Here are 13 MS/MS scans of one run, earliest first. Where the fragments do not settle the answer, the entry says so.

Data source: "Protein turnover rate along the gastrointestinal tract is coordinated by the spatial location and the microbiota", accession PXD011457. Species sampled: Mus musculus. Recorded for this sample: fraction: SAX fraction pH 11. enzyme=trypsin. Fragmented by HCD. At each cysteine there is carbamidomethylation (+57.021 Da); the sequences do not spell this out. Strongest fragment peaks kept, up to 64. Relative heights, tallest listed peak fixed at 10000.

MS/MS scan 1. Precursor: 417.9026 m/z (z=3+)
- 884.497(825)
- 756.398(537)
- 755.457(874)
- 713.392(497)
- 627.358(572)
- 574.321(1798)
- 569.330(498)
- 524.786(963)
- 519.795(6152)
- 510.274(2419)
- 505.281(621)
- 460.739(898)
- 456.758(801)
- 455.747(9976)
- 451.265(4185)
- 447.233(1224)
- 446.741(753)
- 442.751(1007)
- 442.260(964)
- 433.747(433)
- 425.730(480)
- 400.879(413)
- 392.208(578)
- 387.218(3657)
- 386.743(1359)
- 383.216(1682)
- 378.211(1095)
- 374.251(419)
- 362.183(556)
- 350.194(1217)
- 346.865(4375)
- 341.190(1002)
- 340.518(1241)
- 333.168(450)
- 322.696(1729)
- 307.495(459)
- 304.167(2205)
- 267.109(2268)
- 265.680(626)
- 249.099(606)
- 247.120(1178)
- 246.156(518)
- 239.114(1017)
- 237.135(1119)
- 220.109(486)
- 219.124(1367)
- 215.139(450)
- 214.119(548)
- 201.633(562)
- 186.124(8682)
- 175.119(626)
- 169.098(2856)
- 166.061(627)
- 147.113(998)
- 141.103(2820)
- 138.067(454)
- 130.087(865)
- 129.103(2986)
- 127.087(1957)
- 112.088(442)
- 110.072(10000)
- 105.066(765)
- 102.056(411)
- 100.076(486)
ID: NVHELERARK 99%
Mods: none; Species: Mus musculus
Marked peaks: Imm-E = 102.06; Imm-H = 110.07; Imm-R-NH3 = 112.09; y1-H2O = 129.10; y1-NH3 = 130.09; y1 = 147.11; a2 = 186.12; b2 = 214.12; y4++ = 265.68; b3-H2O = 333.17; y8+++ = 346.87; y3 = 374.25; y6++ = 386.74; y7-H2O++ = 442.26; y7-NH3++ = 442.75; y7++ = 451.27; y8++ = 519.80; y9++ = 569.33; y6-NH3 = 755.46; y7-NH3 = 884.50

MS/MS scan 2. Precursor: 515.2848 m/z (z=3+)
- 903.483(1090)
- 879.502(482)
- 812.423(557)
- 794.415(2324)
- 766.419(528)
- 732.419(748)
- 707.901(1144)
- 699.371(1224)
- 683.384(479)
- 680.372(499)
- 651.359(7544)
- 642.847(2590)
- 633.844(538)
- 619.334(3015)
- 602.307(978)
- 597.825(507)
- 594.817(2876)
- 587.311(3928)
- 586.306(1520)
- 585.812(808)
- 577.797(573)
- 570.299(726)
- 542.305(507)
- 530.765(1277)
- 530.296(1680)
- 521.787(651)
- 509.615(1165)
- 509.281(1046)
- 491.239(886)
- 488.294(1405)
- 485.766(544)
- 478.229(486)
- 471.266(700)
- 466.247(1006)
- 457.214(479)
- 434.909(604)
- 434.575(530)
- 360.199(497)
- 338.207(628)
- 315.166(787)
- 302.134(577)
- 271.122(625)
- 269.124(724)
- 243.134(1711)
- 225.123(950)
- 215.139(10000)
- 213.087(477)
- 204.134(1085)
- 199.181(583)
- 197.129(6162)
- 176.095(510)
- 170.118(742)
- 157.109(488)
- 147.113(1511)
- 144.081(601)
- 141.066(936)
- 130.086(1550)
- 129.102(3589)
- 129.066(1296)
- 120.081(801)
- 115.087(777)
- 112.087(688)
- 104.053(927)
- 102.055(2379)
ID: ELLERGNIMRQGK 99%
Mods: none; Species: Mus musculus
Marked peaks: a1 = 102.06; Imm-M = 104.05; Imm-R-NH3 = 112.09; y1-H2O = 129.10; y1-NH3 = 130.09; y1 = 147.11; y2 = 204.13; a2 = 215.14; b2-H2O = 225.12; b2 = 243.13; y3-NH3 = 315.17; b3-H2O = 338.21; y11+++ = 434.58; y11+++ isotope = 434.91; internal ERGN = 457.21; y4-NH3 = 471.27; y4 = 488.29; parent-H2O+++ = 509.28; parent-H2O+++ isotope = 509.62; y9-NH3++ = 521.79; y9++ = 530.30; y10-H2O++ = 585.81; y10-NH3++ = 586.31; y10++ = 594.82; b10-H2O++ = 597.83; y5-NH3 = 602.31; y5 = 619.33; y11-NH3++ = 642.85; y11++ = 651.36; b6-H2O = 680.37; b12++ = 699.37; y12++ = 707.90; y6 = 732.42; b7-H2O = 794.42; b7 = 812.42; y8 = 903.48

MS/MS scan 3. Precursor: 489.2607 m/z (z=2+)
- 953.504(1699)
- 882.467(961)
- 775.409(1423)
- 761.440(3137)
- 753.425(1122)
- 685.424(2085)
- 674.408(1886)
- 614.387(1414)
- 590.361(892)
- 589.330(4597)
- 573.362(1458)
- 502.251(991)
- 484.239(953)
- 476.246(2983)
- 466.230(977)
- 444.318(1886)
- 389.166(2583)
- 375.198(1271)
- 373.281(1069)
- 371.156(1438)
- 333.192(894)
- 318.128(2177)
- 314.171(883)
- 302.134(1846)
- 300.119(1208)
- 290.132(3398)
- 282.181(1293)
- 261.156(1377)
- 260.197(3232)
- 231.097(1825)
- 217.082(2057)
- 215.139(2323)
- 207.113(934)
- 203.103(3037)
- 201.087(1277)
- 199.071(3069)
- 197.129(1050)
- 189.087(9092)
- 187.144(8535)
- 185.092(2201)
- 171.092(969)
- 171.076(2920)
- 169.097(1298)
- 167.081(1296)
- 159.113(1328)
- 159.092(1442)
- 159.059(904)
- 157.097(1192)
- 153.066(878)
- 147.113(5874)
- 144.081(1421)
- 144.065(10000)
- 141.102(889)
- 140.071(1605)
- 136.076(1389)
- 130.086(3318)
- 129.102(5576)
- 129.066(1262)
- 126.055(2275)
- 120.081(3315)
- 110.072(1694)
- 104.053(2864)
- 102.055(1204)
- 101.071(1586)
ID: DTSTEALLK 99%
Mods: none; Species: Mus musculus
Marked peaks: Imm-E = 102.06; y1-H2O = 129.10; y1-NH3 = 130.09; y1 = 147.11; a2 = 189.09; b2-H2O = 199.07; b2 = 217.08; y2 = 260.20; internal TST = 290.13; internal STE-H2O = 300.12; internal TEA = 302.13; internal EAL = 314.17; internal STE = 318.13; y3 = 373.28; internal STEA = 389.17; y4 = 444.32; y5 = 573.36; y6 = 674.41; y7 = 761.44
Probably co-isolated: TEPSVAEYTVRSK (3+, m/z 489.59): b2 = 231.10; y5 = 590.36; y6 = 753.43; y7 = 882.47; y8 = 953.50

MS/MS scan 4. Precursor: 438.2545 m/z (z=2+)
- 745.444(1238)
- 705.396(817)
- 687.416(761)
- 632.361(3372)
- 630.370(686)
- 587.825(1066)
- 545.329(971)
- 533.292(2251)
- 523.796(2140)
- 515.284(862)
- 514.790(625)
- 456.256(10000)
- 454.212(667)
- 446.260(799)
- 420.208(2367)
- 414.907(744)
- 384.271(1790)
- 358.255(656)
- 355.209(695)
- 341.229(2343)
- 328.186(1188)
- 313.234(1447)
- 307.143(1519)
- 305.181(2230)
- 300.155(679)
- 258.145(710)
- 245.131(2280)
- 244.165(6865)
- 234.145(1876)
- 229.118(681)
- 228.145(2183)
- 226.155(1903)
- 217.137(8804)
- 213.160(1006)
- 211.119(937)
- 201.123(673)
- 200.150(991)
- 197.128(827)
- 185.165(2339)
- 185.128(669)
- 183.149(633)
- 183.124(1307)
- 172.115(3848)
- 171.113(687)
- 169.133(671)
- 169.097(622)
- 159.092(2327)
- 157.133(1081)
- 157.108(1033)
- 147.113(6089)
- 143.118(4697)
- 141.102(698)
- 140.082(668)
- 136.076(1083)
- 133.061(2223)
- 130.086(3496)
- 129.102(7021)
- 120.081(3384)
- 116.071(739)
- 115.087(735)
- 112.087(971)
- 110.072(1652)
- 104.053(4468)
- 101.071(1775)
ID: GIMLNTVK 80% or anything else 20%
Marked peaks: Imm-M = 104.05; y1-H2O = 129.10; y1-NH3 = 130.09; a2 = 143.12; y1 = 147.11; b2 = 171.11; y6 = 705.40

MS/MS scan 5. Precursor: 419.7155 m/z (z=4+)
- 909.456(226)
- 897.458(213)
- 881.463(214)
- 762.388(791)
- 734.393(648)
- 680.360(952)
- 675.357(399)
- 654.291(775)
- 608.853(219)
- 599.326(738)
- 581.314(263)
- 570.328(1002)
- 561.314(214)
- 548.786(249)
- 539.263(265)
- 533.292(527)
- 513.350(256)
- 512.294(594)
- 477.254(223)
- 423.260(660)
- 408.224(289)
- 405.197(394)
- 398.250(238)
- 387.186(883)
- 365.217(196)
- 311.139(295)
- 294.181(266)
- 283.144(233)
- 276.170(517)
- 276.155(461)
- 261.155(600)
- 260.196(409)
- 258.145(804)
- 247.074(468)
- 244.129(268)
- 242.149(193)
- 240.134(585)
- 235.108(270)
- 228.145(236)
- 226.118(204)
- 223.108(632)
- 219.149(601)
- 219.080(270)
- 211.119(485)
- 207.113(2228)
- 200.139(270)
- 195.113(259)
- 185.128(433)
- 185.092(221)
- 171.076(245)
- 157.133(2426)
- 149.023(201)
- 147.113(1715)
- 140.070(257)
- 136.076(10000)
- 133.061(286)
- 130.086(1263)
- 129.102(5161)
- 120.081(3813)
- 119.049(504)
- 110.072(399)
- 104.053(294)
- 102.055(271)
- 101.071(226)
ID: AYARIGNSYFKEEK 90%
Mods: none; Species: Mus musculus
Marked peaks: Imm-E = 102.06; Imm-F = 120.08; y1-H2O = 129.10; y1-NH3 = 130.09; Imm-Y = 136.08; y1 = 147.11; a2 = 207.11; internal AR = 228.15; b2 = 235.11; y2-H2O = 258.15; y2 = 276.16; internal FK = 276.17; internal YF-CO = 283.14; internal YF = 311.14; y3-H2O = 387.19; internal ARIG = 398.25; y3 = 405.20; y4 = 533.29; y5 = 680.36

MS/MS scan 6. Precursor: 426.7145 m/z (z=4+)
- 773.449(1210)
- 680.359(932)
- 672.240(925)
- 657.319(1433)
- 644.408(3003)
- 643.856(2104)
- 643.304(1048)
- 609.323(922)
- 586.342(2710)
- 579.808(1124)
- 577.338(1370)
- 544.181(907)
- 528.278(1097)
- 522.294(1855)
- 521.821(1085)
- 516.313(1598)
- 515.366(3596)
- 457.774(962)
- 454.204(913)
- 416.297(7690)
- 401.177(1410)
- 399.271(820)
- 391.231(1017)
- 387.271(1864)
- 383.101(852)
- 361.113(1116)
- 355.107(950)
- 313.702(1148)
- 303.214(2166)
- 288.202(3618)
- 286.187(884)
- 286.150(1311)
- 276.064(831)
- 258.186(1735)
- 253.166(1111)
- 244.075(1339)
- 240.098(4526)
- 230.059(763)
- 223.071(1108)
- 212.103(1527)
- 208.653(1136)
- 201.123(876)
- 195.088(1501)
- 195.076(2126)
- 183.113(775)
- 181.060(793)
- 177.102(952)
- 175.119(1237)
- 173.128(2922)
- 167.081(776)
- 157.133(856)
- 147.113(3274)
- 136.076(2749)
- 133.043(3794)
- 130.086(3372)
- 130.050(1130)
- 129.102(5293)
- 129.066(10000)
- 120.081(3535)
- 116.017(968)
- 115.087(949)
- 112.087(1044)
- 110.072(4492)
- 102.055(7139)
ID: EQCDERIEEVIRK 99%
Mods: only the fixed ones; Species: Mus musculus
Marked peaks: a1 = 102.06; Imm-R-NH3 = 112.09; y1-H2O = 129.10; y1-NH3 = 130.09; Imm-C(cam) = 133.04; y1 = 147.11; y3++ = 208.65; b2-H2O = 240.10; y4++ = 258.19; y2-NH3 = 286.19; y2 = 303.21; y5-H2O++ = 313.70; y9+++ = 391.23; y3-NH3 = 399.27; internal DER = 401.18; y3 = 416.30; y4 = 515.37; y8++ = 521.82; internal ERIE = 528.28; y9-H2O++ = 577.34; y9++ = 586.34; y10++ = 643.86; y5 = 644.41; y6 = 773.45

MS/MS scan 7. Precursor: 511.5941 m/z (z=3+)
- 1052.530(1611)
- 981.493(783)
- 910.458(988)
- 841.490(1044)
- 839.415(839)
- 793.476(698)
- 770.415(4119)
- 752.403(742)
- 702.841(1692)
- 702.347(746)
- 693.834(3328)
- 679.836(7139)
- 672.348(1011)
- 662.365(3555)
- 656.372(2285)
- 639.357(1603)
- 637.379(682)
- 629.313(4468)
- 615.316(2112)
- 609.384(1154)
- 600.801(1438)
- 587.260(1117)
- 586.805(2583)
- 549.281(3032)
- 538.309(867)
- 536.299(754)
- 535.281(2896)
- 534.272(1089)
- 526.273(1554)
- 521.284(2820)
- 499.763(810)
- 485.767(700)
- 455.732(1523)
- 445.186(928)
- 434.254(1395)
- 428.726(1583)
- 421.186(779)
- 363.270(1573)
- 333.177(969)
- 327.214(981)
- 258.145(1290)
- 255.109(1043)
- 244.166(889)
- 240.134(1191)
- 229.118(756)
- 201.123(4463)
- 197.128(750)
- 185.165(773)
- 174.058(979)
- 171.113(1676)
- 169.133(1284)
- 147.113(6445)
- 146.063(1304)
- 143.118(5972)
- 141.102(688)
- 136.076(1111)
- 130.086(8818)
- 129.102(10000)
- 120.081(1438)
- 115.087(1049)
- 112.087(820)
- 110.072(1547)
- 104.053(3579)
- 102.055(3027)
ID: [+42.0106]-MDRAALRAAAMGEK 99%
Mods: acetylation on the N-terminus; Species: Mus musculus
Marked peaks: Imm-E = 102.06; Imm-M = 104.05; Imm-R-NH3 = 112.09; y1-H2O = 129.10; y1-NH3 = 130.09; a1 = 146.06; y1 = 147.11; b1 = 174.06; y2-H2O = 258.15; y3 = 333.18; b7++ = 428.73; b3 = 445.19; b8-NH3++ = 455.73; b9++ = 499.76; b10-H2O++ = 526.27; b10++ = 535.28; b5 = 587.26; b11++ = 600.80; b12++ = 629.31; b13++ = 693.83; b7-NH3 = 839.42; b8-NH3 = 910.46; b9-NH3 = 981.49; b10-NH3 = 1052.53
Probably co-isolated: GIRLSENVIDRMK (3+, m/z 510.95): b2 = 171.11; b3 = 327.21; y3 = 434.25; y4 = 549.28; b6 = 656.37; y5 = 662.37; b7 = 770.42

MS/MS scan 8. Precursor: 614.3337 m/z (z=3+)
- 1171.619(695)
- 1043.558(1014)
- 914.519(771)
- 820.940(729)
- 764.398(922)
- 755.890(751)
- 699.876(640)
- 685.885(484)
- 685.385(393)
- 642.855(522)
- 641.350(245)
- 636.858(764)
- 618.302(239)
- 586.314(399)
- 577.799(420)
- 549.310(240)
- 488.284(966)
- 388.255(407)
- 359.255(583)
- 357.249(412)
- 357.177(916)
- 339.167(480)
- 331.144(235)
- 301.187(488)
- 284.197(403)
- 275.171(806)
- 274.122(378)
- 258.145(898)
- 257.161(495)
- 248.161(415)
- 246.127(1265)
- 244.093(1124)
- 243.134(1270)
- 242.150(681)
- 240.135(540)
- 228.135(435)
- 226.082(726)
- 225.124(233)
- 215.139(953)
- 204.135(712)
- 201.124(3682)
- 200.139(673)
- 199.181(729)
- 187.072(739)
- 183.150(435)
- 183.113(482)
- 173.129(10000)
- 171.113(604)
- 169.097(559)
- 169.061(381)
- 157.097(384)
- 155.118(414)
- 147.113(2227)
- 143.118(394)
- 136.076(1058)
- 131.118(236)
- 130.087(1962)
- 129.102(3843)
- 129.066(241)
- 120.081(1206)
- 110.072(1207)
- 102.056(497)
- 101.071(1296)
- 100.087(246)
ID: SLIENLQENQRQLQK 99%
Mods: none; Species: Mus musculus
Marked peaks: Imm-Q = 101.07; Imm-E = 102.06; y1-H2O = 129.10; y1-NH3 = 130.09; y1 = 147.11; a2 = 173.13; b2-H2O = 183.11; internal NL-CO = 200.14; b2 = 201.12; internal IE-CO = 215.14; internal IE-H2O = 225.12; internal EN-H2O = 226.08; internal NL = 228.14; internal LQ = 242.15; internal IE = 243.13; internal EN = 244.09; y2-H2O = 257.16; y2-NH3 = 258.15; y2 = 275.17; internal IEN-H2O = 339.17; internal IEN = 357.18; y3 = 388.26; y9-NH3++ = 577.80; y9++ = 586.31; y10++ = 642.86; y11++ = 699.88; y12-NH3++ = 755.89; y12++ = 764.40; y13++ = 820.94; y7 = 914.52; y8 = 1043.56; y9 = 1171.62

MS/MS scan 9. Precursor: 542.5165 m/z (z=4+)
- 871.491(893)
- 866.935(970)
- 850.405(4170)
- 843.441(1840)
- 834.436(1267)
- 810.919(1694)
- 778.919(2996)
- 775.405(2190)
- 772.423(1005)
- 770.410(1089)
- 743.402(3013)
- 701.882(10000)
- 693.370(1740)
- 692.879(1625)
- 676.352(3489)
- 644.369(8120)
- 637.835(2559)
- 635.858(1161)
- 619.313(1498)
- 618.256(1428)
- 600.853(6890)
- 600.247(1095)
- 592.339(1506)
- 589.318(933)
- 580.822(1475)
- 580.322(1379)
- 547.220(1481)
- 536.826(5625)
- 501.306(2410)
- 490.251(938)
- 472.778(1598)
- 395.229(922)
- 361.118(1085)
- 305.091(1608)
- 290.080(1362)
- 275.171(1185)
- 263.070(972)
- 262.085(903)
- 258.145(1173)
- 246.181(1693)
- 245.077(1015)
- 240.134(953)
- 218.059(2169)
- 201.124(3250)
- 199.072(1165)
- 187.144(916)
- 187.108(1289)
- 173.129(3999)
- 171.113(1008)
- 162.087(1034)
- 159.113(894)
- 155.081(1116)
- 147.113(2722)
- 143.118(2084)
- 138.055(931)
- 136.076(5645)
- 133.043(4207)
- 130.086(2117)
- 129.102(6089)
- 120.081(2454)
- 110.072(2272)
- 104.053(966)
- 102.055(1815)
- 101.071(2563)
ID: LSGCEAM[+15.9949]DSQALVRCLRGK 99%
Mods: oxidation on M7; Species: Mus musculus
Marked peaks: Imm-Q = 101.07; Imm-E = 102.06; Imm-M = 104.05; y1-H2O = 129.10; y1-NH3 = 130.09; Imm-C(cam) = 133.04; y1 = 147.11; a2 = 173.13; y2-NH3 = 187.11; b2 = 201.12; internal GC = 218.06; b3-H2O = 240.13; b3 = 258.15; internal CE-CO = 262.09; internal M[+15.9949]D = 263.07; internal CE = 290.08; internal SGC = 305.09; internal CEA = 361.12; y6++ = 395.23; y8++ = 501.31; y9++ = 536.83; b5 = 547.22; y10-NH3++ = 592.34; b6-H2O = 600.25; y10++ = 600.85; b6 = 618.26; y11-NH3++ = 635.86; y11++ = 644.37; y12-H2O++ = 692.88; y12-NH3++ = 693.37; y12++ = 701.88; y13-CH4SO++ = 743.40; y6-NH3 = 772.42; y13++ = 775.41; y14-CH4SO++ = 778.92; y14++ = 810.92; y15-NH3++ = 866.94; y7-NH3 = 871.49

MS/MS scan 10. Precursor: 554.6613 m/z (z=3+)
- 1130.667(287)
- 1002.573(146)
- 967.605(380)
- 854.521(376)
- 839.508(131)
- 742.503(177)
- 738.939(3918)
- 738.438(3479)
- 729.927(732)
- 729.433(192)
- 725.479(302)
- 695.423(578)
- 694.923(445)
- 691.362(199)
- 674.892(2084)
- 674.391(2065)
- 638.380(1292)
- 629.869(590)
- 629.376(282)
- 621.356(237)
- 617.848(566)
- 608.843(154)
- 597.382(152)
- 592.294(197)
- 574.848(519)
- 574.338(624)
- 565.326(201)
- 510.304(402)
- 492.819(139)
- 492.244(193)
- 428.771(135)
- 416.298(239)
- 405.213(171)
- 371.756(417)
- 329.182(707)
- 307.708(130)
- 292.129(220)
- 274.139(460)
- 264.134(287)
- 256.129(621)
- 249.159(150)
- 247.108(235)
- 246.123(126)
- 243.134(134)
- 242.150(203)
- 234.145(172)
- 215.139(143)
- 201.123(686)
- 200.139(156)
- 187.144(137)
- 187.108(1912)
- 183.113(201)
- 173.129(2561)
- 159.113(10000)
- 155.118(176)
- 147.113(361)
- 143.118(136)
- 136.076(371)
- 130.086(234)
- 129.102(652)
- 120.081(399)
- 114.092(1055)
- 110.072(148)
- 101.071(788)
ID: SVSIQYLEAVRRLK 99%
Mods: none; Species: Mus musculus
Marked peaks: Imm-Q = 101.07; y1-H2O = 129.10; y1-NH3 = 130.09; Imm-Y = 136.08; y1 = 147.11; a2 = 159.11; internal SI-CO = 173.13; internal SI-H2O = 183.11; b2 = 187.11; y3-NH3++ = 200.14; internal SI = 201.12; internal LE-CO = 215.14; internal IQ = 242.15; internal LE = 243.13; b3-H2O = 256.13; internal QY-CO = 264.13; b3 = 274.14; internal QY = 292.13; internal SIQ = 329.18; y6++ = 371.76; internal IQY = 405.21; y3 = 416.30; internal SIQY = 492.24; y8++ = 492.82; y10-H2O++ = 629.38; y10-NH3++ = 629.87; y10++ = 638.38; y11++ = 694.92; y11++ isotope = 695.42; y6-NH3 = 725.48; y12-H2O++ = 729.43; y12-NH3++ = 729.93; y12++ = 738.44; y12++ isotope = 738.94; y6 = 742.50; y7-NH3 = 854.52; y8-NH3 = 967.61; y9-NH3 = 1130.67

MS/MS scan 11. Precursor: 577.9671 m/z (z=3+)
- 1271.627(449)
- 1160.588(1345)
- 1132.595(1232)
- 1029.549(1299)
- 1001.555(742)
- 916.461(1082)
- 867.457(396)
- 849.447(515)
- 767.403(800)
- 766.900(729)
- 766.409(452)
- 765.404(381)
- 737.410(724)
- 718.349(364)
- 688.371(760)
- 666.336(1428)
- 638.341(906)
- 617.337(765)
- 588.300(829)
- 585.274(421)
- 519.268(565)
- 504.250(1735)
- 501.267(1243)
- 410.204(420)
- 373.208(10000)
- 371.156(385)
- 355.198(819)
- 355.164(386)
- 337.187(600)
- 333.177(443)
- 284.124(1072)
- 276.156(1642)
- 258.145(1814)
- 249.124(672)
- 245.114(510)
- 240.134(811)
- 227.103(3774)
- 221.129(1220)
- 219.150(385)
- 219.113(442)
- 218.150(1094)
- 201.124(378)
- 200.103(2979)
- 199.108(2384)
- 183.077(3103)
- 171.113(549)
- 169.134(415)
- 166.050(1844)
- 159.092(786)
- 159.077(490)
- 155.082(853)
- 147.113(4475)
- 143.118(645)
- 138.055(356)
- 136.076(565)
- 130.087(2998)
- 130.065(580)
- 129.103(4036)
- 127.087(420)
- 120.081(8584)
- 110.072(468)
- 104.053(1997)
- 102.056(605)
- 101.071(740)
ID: AQNNAERIFALMPEK 99%
Mods: none; Species: Mus musculus
Marked peaks: Imm-Q = 101.07; Imm-E = 102.06; Imm-M = 104.05; Imm-F = 120.08; y1-H2O = 129.10; y1-NH3 = 130.09; y1 = 147.11; b2-NH3 = 183.08; internal PE-CO = 199.11; b2 = 200.10; internal FA = 219.11; internal PE = 227.10; y2-H2O = 258.15; y2 = 276.16; y3-H2O = 355.20; y3 = 373.21; y4 = 504.25; y5 = 617.34; y6 = 688.37; y13++ = 766.90; y13++ isotope = 767.40

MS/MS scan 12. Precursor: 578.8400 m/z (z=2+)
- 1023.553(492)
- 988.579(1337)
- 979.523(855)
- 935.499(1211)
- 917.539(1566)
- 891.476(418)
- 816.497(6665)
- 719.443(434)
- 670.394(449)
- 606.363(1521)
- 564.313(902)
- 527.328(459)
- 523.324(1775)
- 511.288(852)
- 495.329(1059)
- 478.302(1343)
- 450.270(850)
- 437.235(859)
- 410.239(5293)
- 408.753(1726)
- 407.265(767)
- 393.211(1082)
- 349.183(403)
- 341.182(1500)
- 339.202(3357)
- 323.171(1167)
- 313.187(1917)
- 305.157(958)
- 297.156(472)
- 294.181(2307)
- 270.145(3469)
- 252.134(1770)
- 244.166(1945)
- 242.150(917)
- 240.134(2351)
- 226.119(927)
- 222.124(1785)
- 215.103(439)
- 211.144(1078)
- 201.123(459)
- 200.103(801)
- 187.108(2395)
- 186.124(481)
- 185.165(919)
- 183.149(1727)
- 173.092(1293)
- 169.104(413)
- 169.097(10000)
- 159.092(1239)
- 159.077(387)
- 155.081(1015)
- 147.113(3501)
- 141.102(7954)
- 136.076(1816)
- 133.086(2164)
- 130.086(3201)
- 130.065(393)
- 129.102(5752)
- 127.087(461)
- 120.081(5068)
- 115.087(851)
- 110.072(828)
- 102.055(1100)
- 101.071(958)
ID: APATPLQAIFK 99%
Mods: none; Species: Mus musculus
Marked peaks: Imm-Q = 101.07; Imm-F = 120.08; y1-H2O = 129.10; y1-NH3 = 130.09; a2 = 141.10; y1 = 147.11; internal AT-H2O = 155.08; b2 = 169.10; internal AT = 173.09; internal PL-CO = 183.15; internal QA = 200.10; internal PL = 211.14; b3-H2O = 222.12; b3 = 240.13; internal LQ = 242.15; internal PAT-H2O = 252.13; internal PAT = 270.15; y2 = 294.18; a4 = 313.19; b4-H2O = 323.17; internal PLQ = 339.20; b4 = 341.18; y3 = 407.27; y7++ = 408.75; internal PLQA = 410.24; y8-H2O++ = 450.27; y4 = 478.30; internal PLQAI = 523.32; y5 = 606.36; internal PLQAIF = 670.39; y6 = 719.44; y7 = 816.50; y8 = 917.54; y9 = 988.58

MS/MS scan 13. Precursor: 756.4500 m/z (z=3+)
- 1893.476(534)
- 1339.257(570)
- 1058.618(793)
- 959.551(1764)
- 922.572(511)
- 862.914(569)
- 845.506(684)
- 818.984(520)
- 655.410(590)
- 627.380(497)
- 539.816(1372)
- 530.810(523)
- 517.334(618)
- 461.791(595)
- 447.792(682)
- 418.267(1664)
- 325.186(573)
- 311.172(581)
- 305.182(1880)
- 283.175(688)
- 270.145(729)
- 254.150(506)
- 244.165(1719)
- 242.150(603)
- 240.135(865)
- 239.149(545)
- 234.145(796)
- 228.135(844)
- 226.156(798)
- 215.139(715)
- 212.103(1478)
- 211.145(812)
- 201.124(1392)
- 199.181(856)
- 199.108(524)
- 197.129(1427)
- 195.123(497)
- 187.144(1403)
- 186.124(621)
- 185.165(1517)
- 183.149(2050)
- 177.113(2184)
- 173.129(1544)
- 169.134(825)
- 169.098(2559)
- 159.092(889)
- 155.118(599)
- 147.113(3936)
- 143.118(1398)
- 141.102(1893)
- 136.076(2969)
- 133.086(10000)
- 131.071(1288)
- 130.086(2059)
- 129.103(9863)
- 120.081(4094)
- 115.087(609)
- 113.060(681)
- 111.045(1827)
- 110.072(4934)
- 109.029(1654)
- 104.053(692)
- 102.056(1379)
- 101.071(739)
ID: KVAKVEPAVSSIVNSIQVLASK 90%
Mods: none; Species: Mus musculus
Marked peaks: Imm-Q = 101.07; Imm-E = 102.06; y1-H2O = 129.10; y1-NH3 = 130.09; b3-H2O++ = 141.10; y1 = 147.11; y4-NH3++ = 201.12; b2-NH3 = 211.15; y2 = 234.15; y3 = 305.18; y4 = 418.27; b9++ = 461.79; y5 = 517.33; b11-H2O++ = 539.82; y6-H2O = 627.38; b6 = 655.41; y8 = 845.51; b9 = 922.57; y9 = 959.55; y10 = 1058.62